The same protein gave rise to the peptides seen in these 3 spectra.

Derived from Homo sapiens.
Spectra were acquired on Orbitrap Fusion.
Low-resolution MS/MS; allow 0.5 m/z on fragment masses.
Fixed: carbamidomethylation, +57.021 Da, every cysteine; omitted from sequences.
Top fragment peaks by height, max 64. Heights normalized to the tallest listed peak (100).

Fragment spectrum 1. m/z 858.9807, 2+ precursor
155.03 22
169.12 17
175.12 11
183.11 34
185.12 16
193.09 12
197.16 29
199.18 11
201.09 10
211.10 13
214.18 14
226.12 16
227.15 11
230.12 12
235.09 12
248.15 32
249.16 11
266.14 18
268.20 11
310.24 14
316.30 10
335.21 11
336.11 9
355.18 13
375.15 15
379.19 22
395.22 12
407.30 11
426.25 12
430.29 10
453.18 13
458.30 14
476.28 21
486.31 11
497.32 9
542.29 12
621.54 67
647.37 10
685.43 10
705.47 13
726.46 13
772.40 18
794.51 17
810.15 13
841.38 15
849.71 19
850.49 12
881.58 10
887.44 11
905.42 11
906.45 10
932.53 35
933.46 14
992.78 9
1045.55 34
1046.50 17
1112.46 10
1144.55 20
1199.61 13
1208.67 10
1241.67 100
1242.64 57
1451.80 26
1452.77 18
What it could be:
1) EK[Label:13C(6)15N(2)]PLPVICSTSAASLK[Label:13C(6)15N(2)], 99%
Labelled peaks:
155.03: y1
248.15: b2-H2O
266.14: b2
268.20: y2
335.21: a3
355.18: y3
426.25: y4
458.30: b4-H2O
476.28: b4
497.32: y5
621.54: y12(2+)
685.43: y7
726.46: y14(2+)
772.40: y8
794.51: y15(2+)
932.53: y9
933.46: y9 isotope
1045.55: y10
1046.50: y10 isotope
1144.55: y11
1241.67: y12
1242.64: y12 isotope
1451.80: y14
1452.77: y14 isotope

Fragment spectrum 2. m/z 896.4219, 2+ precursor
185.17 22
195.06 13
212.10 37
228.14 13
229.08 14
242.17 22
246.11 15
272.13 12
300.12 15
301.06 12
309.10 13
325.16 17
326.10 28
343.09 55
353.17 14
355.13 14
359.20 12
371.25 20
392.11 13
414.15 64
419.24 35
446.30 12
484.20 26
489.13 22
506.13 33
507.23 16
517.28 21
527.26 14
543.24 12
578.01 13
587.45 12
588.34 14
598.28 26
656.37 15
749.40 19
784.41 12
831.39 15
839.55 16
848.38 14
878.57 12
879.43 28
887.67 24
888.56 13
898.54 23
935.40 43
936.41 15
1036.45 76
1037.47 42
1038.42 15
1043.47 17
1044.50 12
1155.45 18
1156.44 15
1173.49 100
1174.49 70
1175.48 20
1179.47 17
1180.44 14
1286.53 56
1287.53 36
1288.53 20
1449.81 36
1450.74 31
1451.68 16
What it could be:
1) NPMYIHTSVSQDFSR[Label:13C(6)15N(4)], 99%
Labelled peaks:
185.17: y1
195.06: b2-NH3
212.10: b2
272.13: y2
325.16: b3-H2O
326.10: b3-NH3
343.09: b3
419.24: y3
489.13: b4-NH3
506.13: b4
517.28: y4-NH3
587.45: y10(2+)
749.40: y6
831.39: y7-NH3
839.55: y14(2+)
848.38: y7
887.67: prec-H2O(2+)
935.40: y8
936.41: y8 isotope
1036.45: y9
1037.47: y9 isotope
1043.47: b9
1044.50: b9 isotope
1155.45: y10-H2O
1173.49: y10
1174.49: y10 isotope
1286.53: y11
1287.53: y11 isotope
1449.81: y12
1450.74: y12 isotope

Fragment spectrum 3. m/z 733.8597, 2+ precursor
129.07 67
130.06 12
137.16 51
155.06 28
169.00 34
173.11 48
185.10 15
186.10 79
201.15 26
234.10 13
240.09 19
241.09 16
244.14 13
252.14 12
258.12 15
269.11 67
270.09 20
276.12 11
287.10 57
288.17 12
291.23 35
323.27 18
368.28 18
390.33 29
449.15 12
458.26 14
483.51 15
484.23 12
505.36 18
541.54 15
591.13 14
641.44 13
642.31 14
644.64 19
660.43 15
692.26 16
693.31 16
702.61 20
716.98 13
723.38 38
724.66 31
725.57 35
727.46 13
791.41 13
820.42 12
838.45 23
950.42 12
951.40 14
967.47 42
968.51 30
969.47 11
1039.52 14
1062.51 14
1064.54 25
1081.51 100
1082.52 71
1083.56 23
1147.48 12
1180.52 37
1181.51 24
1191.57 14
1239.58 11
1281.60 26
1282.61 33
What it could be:
1) GQTVNEDSMDVK[Label:13C(6)15N(2)]K[Label:13C(6)15N(2)], 99%
Labelled peaks:
137.16: y1-H2O
155.06: y1
169.00: b2-NH3
186.10: b2
269.11: b3-H2O
287.10: b3
291.23: y2
368.28: b4-H2O
390.33: y3
484.23: y8(2+)
505.36: y4
541.54: y9(2+)
641.44: y11(2+)
723.38: y6
724.66: prec-H2O(2+)
820.42: y7-H2O
838.45: y7
950.42: y8-NH3
967.47: y8
968.51: y8 isotope
1081.51: y9
1082.52: y9 isotope
1180.52: y10
1181.51: y10 isotope
1281.60: y11

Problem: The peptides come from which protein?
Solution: Sex comb on midleg-like protein 2 (SCML2, Q9UQR0).

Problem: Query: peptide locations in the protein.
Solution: GQTVNEDSMDVKK (2-14), EKPLPVICSTSAASLK (317-332), NPMYIHTSVSQDFSR (561-575).

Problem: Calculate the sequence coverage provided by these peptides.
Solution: They cover 6% of the protein, 44 of its 700 residues.